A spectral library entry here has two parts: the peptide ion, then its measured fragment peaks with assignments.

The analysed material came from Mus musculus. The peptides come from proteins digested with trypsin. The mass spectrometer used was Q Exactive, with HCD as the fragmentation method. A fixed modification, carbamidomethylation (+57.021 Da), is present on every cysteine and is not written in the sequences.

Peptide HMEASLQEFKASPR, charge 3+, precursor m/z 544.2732
136.075, 26
141.102, 8
147.112, 19
168.942, 8
171.114, 8
175.119, 28 [y1]
193.108, 32
199.108, 9
230.078, 12
241.110, 8 [a2]
242.152, 8 [internal LQ]
247.107, 11
255.145, 12 [y2-NH3]
258.108, 10 [internal QE]
261.089, 10 [internal ME]
269.107, 34 [b2]
272.171, 100 [y2]
275.101, 9
279.669, 10 [y5 2+]
332.128, 10 [internal MEA]
353.205, 9 [y6 2+]
359.204, 17 [y3]
380.137, 9 [b3-H2O]
383.196, 8
401.211, 9
430.240, 57 [y4]
442.728, 13
469.183, 8 [b4]
473.248, 11 [y8-NH3 2+]
485.210, 10
516.759, 8
519.221, 14
526.233, 9
538.212, 15 [b5-H2O]
546.317, 8
556.220, 21 [b5]
558.340, 38 [y5]
617.337, 12 [y11 2+]
641.310, 12 [a6]
651.298, 15 [b6-H2O]
669.304, 17 [b6]
672.854, 15 [y12-H2O 2+]
681.864, 14 [y12 2+]
686.318, 13
705.410, 44 [y6]
706.404, 11
711.383, 16
716.364, 9
745.370, 11
747.382, 13 [y13 2+]
747.874, 21
797.366, 12 [b7]
834.449, 41 [y7]
915.468, 10
926.403, 19 [b8]
962.509, 17 [y8]
Match confidence: 0.99

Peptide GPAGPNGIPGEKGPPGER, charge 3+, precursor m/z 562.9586
130.086, 11
133.042, 5
136.076, 20
141.101, 7 [internal PA-CO]
143.117, 5 [internal GI-CO]
147.112, 24
155.081, 58 [b2]
169.096, 4 [internal PA]
171.113, 14 [internal GI]
173.091, 4
175.119, 12 [y1]
198.122, 4 [a3]
199.107, 6
208.108, 10 [b3-H2O]
212.103, 14 [internal PN]
226.119, 18 [b3]
232.139, 7
240.134, 4
246.180, 6
255.144, 7 [a4]
258.089, 4
258.142, 4
269.124, 21 [internal GPN]
283.141, 11 [b4]
284.123, 5 [internal PGE]
284.170, 4
326.145, 6 [internal GPNG]
337.186, 8
354.214, 11
380.154, 5
382.207, 7 [internal PNGI]
387.132, 3
394.207, 13
409.243, 5
411.235, 15
412.217, 10 [internal PGEK]
419.121, 4
422.205, 14
439.228, 3
458.234, 8 [y4]
465.242, 6
477.209, 4 [b6-NH3]
482.272, 5
493.243, 5
494.240, 3 [b6]
510.268, 5
512.252, 24
516.176, 6
534.235, 4 [b7-NH3]
551.319, 5
555.287, 14 [y5]
612.310, 34 [y6]
615.243, 4
621.296, 4
637.347, 4
646.331, 5 [b8-H2O]
702.861, 4 [y14 2+]
716.287, 5
731.376, 5 [y15 2+]
740.404, 8 [y7]
766.392, 8
926.431, 26
1006.493, 4 [y10-NH3]
1023.520, 100 [y10]
Match confidence: 0.99

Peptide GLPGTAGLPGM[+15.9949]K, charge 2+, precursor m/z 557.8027
130.087, 10 [y1-NH3]
136.076, 25
143.118, 49 [a2]
147.113, 14 [y1]
155.082, 47 [internal PG]
159.092, 7
171.113, 10 [b2]
172.108, 6
175.120, 13
182.129, 6
183.113, 9
185.165, 6
200.140, 8
201.125, 12
212.104, 8
216.098, 7
228.134, 7
229.119, 6
238.119, 15 [internal PGT-H2O]
244.166, 9
256.129, 33 [internal PGT]
281.161, 7
286.141, 7
288.203, 6
302.118, 6 [internal PGM[+15.9949]]
309.156, 10
324.147, 9
327.167, 12 [internal PGTA]
366.178, 6
384.227, 40 [y4-CH4SO]
386.706, 8 [y8-H2O 2+]
430.215, 7 [y4-H2O]
431.743, 13
440.749, 20 [y10-CH4SO 2+]
448.223, 100 [y4]
463.742, 28 [y10-H2O 2+]
469.279, 16 [a6]
472.749, 38 [y10 2+]
479.263, 15 [b6-H2O]
497.270, 12 [b6]
507.259, 11
528.328, 7
554.333, 17 [y6-CH4SO]
568.268, 12
618.331, 36 [y6]
622.288, 7
625.367, 17 [y7-CH4SO]
689.367, 31 [y7]
715.307, 6
722.391, 6
725.341, 8
726.425, 13
735.366, 10
746.865, 6
749.366, 7
757.400, 13
783.439, 21 [y9-CH4SO]
790.416, 21 [y8]
822.474, 7
847.438, 45 [y9]
880.492, 15 [y10-CH4SO]
886.455, 8
887.467, 9
944.492, 13 [y10]
Match confidence: 0.98

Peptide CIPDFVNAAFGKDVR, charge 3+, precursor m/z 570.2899
133.043, 6 [a1]
155.118, 8
161.038, 9
175.119, 6 [y1]
185.092, 3 [internal PD-CO]
201.105, 8
213.086, 13 [internal PD]
229.100, 5
246.127, 100 [a2]
248.569, 3
274.122, 11 [b2]
274.187, 44 [y2]
283.115, 3
323.144, 4
360.156, 18 [internal PDF]
389.217, 4 [y3]
431.230, 8
459.224, 4 [internal PDFV]
479.583, 6
489.765, 4
494.279, 4
519.223, 5
574.332, 4 [y5]
612.329, 6 [y11 2+]
643.991, 3
669.849, 5 [y12 2+]
713.194, 3
718.372, 19 [y13 2+]
721.399, 12 [y6]
792.441, 16 [y7]
863.473, 9 [y8]
977.520, 25 [y9]
1076.575, 6 [y10]
1162.554, 5
Match confidence: 0.99